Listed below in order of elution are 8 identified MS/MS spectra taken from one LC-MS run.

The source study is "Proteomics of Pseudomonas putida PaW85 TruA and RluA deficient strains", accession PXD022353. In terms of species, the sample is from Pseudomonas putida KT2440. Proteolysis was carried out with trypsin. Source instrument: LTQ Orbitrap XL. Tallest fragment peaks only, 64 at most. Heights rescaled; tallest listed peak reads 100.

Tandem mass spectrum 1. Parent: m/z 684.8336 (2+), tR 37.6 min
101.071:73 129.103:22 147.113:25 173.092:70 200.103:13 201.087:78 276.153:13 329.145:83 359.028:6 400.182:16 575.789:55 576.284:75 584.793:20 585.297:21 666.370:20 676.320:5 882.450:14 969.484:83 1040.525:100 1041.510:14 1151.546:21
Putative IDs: {"AEQASTDYKVEK": "99%"}
Modifications: none | Mass error: -3.1 ppm | Matched intensity: 98% | Protein: Outer membrane ferric siderophore receptor (PP_0861, Q88PI9) | Order taken from the database: A1-E2, T6-D7, Y8-V10
Assignments: 147.113 -> y1 | 276.153 -> y2 | 666.370 -> y5 | 882.450 -> y7 | 969.484 -> y8 | 1040.525 -> y9 | 584.793 -> y10(2+) | 201.087 -> b2 | 329.145 -> b3 | 400.182 -> b4 | 129.103 -> y1-H2O | 1151.546 -> y10-NH3 | 575.789 -> y10-H2O(2+) | 576.284 -> y10-NH3(2+) | 173.092 -> a2 | 676.320 -> precursor-NH3(2+) | 200.103 -> int. QA | 101.071 -> imm. Q | 585.297 -> y10(2+) isotope

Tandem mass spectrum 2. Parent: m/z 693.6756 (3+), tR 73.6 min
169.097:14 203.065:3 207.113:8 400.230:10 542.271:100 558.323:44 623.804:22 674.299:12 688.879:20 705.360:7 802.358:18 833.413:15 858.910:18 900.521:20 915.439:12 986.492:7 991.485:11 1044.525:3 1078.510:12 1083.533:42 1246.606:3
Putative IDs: {"SFKPNTGTPASGGGFDPEKGK": "90%"}
Modifications: none | Mass error: -0.9 ppm | Matched intensity: 33% | Protein: Metal-pseudopaline receptor CntO (PP_3155, Q88I46) | Order taken from the database: S1-K3, P4-T8, P9-A10, G12-D16, P17-K21
Assignments: 558.323 -> y5 | 991.485 -> y10 | 1078.510 -> y11 | 1246.606 -> y13 | 623.804 -> y13(2+) | 858.910 -> y18(2+) | 833.413 -> b8 | 207.113 -> a2
Apparently also in the isolation window: SDVPALQNC[+57.0215]PQR/2 at m/z 692.84, with 203.065 -> b2 | 400.230 -> y3 | 674.299 -> y5 | 802.358 -> y6 | 915.439 -> y7 | 1083.533 -> y9

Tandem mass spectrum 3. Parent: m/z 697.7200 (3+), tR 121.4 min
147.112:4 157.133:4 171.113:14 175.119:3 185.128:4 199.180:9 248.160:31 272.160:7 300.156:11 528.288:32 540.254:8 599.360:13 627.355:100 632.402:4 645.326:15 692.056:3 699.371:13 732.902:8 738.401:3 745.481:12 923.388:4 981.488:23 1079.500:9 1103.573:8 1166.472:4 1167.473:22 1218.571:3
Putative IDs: {"RNGTVVPYTDDKITVAITK": "90%"}
Modifications: none | Mass error: +0.5 ppm | Matched intensity: 64% | Protein: Ribonucleoside-diphosphate reductase (nrdA, Q88NM8) | Order taken from the database: R1-V5, P7-D11, T14-I17
Assignments: 147.112 -> y1 | 248.160 -> y2 | 632.402 -> y6 | 745.481 -> y7 | 732.902 -> y13(2+) | 528.288 -> b5 | 627.355 -> b6 | 1218.571 -> b11 | 599.360 -> a6 | 157.133 -> int. AI-CO | 171.113 -> int. VA | 185.128 -> int. AI | 272.160 -> int. TVA

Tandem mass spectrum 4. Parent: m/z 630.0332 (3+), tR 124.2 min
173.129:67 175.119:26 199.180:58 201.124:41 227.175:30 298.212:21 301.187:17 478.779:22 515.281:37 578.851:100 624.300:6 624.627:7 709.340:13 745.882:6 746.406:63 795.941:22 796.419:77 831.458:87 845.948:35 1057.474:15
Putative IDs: {"LIAVGYDPVYGARPLKR": "90%"}
Modifications: none | Mass error: +2.5 ppm | Matched intensity: 54% | Protein: Chaperone protein ClpB (clpB, Q88Q71) | Order taken from the database: G5-D7, P8-K16
Assignments: 175.119 -> y1 | 578.851 -> y10(2+) | 746.406 -> y13(2+) | 795.941 -> y14(2+) | 831.458 -> y15(2+) | 227.175 -> b2 | 298.212 -> b3 | 199.180 -> a2

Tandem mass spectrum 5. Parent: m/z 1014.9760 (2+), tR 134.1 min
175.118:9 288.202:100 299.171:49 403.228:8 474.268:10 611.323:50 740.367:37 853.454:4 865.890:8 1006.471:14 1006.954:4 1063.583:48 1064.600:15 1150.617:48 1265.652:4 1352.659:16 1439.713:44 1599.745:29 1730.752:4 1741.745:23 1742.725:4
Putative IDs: {"IGQMC[+57.0215]SSDSPLLEHADLR": "99%"}
Modifications: carbamidomethylation on C5 | Mass error: -1.5 ppm | Matched intensity: 95% | Protein: JmjC domain-containing protein (PP_4017, Q88FR6) | Order taken from the database: I1-Q3, P10-L11
Assignments: 175.118 -> y1 | 288.202 -> y2 | 403.228 -> y3 | 474.268 -> y4 | 611.323 -> y5 | 740.367 -> y6 | 853.454 -> y7 | 1063.583 -> y9 | 1150.617 -> y10 | 1265.652 -> y11 | 1352.659 -> y12 | 1439.713 -> y13 | 1599.745 -> y14 | 865.890 -> y15(2+) | 299.171 -> b3 | 1741.745 -> b16 | 1006.471 -> precursor-NH3(2+)

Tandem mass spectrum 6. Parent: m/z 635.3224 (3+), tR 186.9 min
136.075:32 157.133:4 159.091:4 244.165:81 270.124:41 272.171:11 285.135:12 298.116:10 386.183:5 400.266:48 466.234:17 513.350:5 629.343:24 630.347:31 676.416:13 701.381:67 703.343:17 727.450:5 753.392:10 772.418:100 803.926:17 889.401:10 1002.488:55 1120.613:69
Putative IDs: {"[-17.0265]-QWTTFHPEFAYLPRK": "99%"}
Modifications: cyclisation to pyroglutamate on the N-terminus | Mass error: +1.9 ppm | Matched intensity: 41% | Protein: Sulphite reductase hemoprotein, beta subunit (cysI, Q88KB9) | Order taken from the database: Q1-W2, T4-F5, P7-A10, P13-K15
Assignments: 400.266 -> y3 | 513.350 -> y4 | 676.416 -> y5 | 1120.613 -> y9 | 629.343 -> y10(2+) | 753.392 -> y12(2+) | 803.926 -> y13(2+) | 298.116 -> b2 | 270.124 -> a2 | 386.183 -> int. TFH | 136.075 -> imm. Y | 159.091 -> imm. W

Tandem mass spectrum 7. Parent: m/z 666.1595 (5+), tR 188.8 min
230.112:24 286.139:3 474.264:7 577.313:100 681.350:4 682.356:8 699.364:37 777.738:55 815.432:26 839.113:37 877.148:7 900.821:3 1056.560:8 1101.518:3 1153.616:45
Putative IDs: {"TQVDALAIAIGTSHGAYKFTKPPTGDVLAIDR": "90%"}
Modifications: none | Mass error: -1.8 ppm | Matched intensity: 94% | Protein: Fructose-1,6-bisphosphate aldolase (fba, Q88D67) | Order taken from the database: T1-Q2, V3-A7, G11-K21, P23-L28, A29-R32
Assignments: 474.264 -> y4 | 1056.560 -> y10 | 1153.616 -> y11 | 577.313 -> y11(2+) | 777.738 -> y22(3+) | 815.432 -> y23(3+) | 839.113 -> y24(3+) | 230.112 -> b2 | 699.364 -> b7 | 681.350 -> b7-H2O | 286.139 -> int. VDA

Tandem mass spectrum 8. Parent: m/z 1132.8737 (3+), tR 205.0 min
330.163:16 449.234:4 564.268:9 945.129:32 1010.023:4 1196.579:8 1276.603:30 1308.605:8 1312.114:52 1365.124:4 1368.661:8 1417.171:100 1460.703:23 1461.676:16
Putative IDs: {"LTDFSPIAC[+57.0215]DEEGGGLVTQFDKDDVEAAGLVK": "90%"}
Modifications: carbamidomethylation on C9 | Mass error: -2.5 ppm | Matched intensity: 80% | Protein: DNA polymerase III subunit alpha (dnaEA, Q88MG5) | Order taken from the database: L1-D3, D10-E12, G13-K32
Assignments: 1010.023 -> y20(2+) | 1196.579 -> y23(2+) | 1276.603 -> y24(2+) | 1312.114 -> y25(2+) | 1368.661 -> y26(2+) | 1417.171 -> y27(2+) | 1460.703 -> y28(2+) | 330.163 -> b3 | 564.268 -> b5